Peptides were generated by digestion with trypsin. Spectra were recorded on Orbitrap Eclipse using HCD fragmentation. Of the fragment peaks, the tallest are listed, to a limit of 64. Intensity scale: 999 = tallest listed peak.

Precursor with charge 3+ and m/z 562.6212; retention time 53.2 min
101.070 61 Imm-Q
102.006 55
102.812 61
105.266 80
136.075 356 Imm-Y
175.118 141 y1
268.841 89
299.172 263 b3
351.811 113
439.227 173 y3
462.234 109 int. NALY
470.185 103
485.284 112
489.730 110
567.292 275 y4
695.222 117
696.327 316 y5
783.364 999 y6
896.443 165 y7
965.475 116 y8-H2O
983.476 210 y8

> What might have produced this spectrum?
LNALYQSLSEQYTR, probability 99%

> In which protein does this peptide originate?
N-terminal acetyltransferase A complex auxiliary subunit NAA15 (NAA15, Q8VZM1), residues 284 to 297 (shared; other genes: 2).

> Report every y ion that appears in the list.
y1, y3, y4, y5, y6, y7 and y8.